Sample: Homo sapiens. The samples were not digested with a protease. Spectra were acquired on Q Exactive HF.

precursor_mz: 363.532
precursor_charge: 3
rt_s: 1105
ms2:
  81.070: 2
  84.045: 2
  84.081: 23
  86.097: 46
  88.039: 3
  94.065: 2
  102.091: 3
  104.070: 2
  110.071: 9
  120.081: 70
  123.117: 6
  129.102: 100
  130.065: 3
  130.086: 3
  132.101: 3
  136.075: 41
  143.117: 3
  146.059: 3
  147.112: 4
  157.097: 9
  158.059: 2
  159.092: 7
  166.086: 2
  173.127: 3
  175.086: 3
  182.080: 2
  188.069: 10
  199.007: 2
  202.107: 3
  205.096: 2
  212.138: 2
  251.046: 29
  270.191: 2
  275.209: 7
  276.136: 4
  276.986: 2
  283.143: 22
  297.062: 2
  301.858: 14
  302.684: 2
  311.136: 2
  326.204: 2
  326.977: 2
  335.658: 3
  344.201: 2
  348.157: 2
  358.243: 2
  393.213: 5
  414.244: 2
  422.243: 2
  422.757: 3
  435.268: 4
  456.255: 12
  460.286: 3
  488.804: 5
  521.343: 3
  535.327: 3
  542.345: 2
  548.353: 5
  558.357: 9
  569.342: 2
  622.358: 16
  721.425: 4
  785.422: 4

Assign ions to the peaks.
mz,ion
147.112,y1 +K
275.209,y2 +K
422.243,y3 +M[+15.9949]
535.327,y4 +I
622.358,y5 +S
785.422,y6 +Y
393.213,y6^2
157.097,b2 +GV
130.086,y1-NH3
358.243,y3-CH4SO
558.357,y5-CH4SO
721.425,y6-CH4SO
129.102,a2
276.136,int(M[+15.9949]K)
283.143,int(FY-CO)
311.136,int(FY)
348.157,int(SIM[+15.9949])
84.081,imm K-NH3
86.097,imm L/I
120.081,imm F
136.075,imm Y

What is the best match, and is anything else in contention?
GVFYSIM[+15.9949]KK
Est. probability: 99%

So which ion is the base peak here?
m/z 129.102 corresponds to a2, i.e. the first 2 residues (GV), charge 1+, minus CO.